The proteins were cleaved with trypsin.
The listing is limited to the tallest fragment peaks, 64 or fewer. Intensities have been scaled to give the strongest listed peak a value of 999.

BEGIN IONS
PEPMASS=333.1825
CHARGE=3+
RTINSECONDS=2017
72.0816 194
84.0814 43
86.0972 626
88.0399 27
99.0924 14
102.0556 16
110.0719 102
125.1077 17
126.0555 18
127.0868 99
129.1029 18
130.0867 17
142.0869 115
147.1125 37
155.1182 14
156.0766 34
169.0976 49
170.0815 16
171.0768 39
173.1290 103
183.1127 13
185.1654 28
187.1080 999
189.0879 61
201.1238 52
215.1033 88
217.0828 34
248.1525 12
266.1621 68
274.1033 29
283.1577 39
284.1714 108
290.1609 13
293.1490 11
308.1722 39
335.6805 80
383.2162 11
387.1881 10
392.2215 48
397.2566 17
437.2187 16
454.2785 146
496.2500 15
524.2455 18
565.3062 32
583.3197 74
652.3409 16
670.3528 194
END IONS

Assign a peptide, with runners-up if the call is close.
DVLSEGLHK (99%)

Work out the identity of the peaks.
72.0816 = imm V | 84.0814 = imm K-NH3 | 86.0972 = imm L/I | 88.0399 = a_1 | 102.0556 = imm E | 110.0719 = imm H | 129.1029 = y_1-H2O | 130.0867 = y_1-NH3 | 147.1125 = y_1 | 173.1290 = int(LS-CO) | 183.1127 = int(LS-H2O) | 187.1080 = a_2 | 189.0879 = int(SE-CO) | 201.1238 = int(LS) | 215.1033 = b_2 | 217.0828 = int(SE) | 266.1621 = y_2-H2O | 274.1033 = int(SEG) | 283.1577 = y_5-H2O²⁺ | 284.1714 = y_2 | 308.1722 = int(GLH) | 335.6805 = y_6²⁺ | 383.2162 = y_7-H2O²⁺ | 387.1881 = int(LSEG) | 392.2215 = y_7²⁺ | 397.2566 = y_3 | 454.2785 = y_4 | 565.3062 = y_5-H2O | 583.3197 = y_5 | 652.3409 = y_6-H2O | 670.3528 = y_6

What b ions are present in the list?
b2.

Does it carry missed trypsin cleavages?
None present.

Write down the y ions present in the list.
y1, y2, y3, y4, y5, y6 and y7.

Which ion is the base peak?
m/z 187.1080 is identified as a_2, representing the first 2 residues (DV), charge 1+, minus CO.